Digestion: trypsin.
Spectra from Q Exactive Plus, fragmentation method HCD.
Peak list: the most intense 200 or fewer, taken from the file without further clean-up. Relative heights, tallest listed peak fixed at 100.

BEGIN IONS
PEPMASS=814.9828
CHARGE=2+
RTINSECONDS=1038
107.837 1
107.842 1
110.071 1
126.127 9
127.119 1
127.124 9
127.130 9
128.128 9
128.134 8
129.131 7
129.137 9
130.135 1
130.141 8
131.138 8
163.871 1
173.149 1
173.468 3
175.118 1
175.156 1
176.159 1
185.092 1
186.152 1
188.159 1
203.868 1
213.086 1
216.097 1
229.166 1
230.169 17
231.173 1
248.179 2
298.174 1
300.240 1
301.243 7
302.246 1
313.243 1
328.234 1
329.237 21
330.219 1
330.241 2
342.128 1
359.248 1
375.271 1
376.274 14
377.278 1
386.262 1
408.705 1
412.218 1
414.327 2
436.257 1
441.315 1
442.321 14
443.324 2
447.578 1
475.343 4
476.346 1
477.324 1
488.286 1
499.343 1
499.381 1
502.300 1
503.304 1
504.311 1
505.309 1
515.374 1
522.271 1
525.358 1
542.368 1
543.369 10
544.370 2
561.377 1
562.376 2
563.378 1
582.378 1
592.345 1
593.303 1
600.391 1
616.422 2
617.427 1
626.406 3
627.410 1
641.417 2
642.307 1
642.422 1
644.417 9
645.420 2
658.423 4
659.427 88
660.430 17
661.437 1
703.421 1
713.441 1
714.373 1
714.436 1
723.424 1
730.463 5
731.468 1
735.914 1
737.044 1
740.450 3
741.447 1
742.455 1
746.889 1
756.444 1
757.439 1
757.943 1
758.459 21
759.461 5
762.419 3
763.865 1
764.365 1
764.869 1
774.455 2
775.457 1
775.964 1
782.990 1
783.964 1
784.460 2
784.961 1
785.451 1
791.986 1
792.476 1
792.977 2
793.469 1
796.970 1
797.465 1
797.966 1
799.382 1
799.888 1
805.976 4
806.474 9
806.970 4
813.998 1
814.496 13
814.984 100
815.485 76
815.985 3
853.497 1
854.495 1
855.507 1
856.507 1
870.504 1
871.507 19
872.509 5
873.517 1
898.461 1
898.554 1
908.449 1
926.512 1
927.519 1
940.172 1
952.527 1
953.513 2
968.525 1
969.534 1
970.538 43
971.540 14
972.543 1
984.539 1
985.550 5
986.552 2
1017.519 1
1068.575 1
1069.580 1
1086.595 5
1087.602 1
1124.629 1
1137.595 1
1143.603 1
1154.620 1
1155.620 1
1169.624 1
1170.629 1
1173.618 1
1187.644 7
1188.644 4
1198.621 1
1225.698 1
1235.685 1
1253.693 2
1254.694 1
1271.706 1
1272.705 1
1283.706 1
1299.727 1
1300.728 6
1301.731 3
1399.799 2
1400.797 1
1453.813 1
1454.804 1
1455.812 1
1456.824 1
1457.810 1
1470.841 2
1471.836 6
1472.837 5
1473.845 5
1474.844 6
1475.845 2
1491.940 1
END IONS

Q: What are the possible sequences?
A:
1. [TMT6plex]-VITTNPDPSVK[TMT6plex], probability 99%

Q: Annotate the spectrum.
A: 126.127 reporter ion; 127.119 reporter ion; 127.124 reporter ion; 127.130 reporter ion; 128.128 reporter ion; 128.134 reporter ion; 129.131 reporter ion; 129.137 reporter ion; 130.135 reporter ion; 130.141 reporter ion; 131.138 reporter ion; 185.092 PS internal; 213.086 PD internal; 216.097 TN internal; 230.169 tag ion; 231.173 tag ion isotope; 301.243 a(1); 302.246 a(1) isotope; 329.237 b(1); 330.241 b(1) isotope; 359.248 y(1)-17; 376.274 y(1); 377.278 y(1) isotope; 414.327 a(2); 436.257 y(6)^2+; 442.321 b(2); 443.324 b(2) isotope; 475.343 y(2); 476.346 y(2) isotope; 515.374 a(3); 525.358 b(3)-18; 543.369 b(3); 544.370 b(3) isotope; 562.376 y(3); 563.378 y(3) isotope; 616.422 a(4); 617.427 a(4) isotope; 626.406 b(4)-18; 627.410 b(4)-18 isotope; 641.417 y(4)-18; 642.422 y(4)-18 isotope; 644.417 b(4); 645.420 b(4) isotope; 659.427 y(4); 660.430 y(4) isotope; 661.437 y(4) 2nd isotope; 730.463 a(5); 731.468 a(5) isotope; 740.450 b(5)-18; 741.447 b(5)-18 isotope; 742.455 b(5)-18 2nd isotope; 756.444 y(5)-18; 758.459 b(5); 759.461 b(5) isotope; 774.455 y(5); 775.457 y(5) isotope; 805.976 prec-18^2+; 806.474 prec-17^2+; 806.970 prec-17^2+ isotope; 814.984 prec^2+; 815.485 prec^2+ isotope; 815.985 prec^2+ 2nd isotope; 853.497 y(6)-18; 854.495 y(6)-18 isotope; 855.507 b(6); 856.507 b(6) isotope; 871.507 y(6); 872.509 y(6) isotope; 873.517 y(6) 2nd isotope; 952.527 b(7)-18; 953.513 b(7)-17; 968.525 y(7)-17; 970.538 b(7); 971.540 b(7) isotope; 972.543 b(7) 2nd isotope; 985.550 y(7); 986.552 y(7) isotope; 1069.580 y(8)-17; 1086.595 y(8); 1087.602 y(8) isotope; 1137.595 b(9)-17; 1154.620 b(9); 1155.620 b(9) isotope; 1169.624 y(9)-18; 1170.629 y(9)-18 isotope; 1187.644 y(9); 1188.644 y(9) isotope; 1225.698 a(10); 1235.685 b(10)-18; 1253.693 b(10); 1254.694 b(10) isotope; 1283.706 y(10)-17; 1300.728 y(10); 1301.731 y(10) isotope

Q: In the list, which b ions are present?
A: b1, b2, b3, b4, b5, b6, b7, b9 and b10.

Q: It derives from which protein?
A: Protein kinase domain-containing protein (CTHT_0070670, G0SHN5, Chaetomium thermophilum), residues 246 to 256.

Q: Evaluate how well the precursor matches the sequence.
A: m/z calculated: 814.9848. Resulting error: -2.5 ppm.

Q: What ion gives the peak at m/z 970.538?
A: The identity of the m/z 970.538 peak is b(7): the first 7 residues (VITTNPD), charge 1+.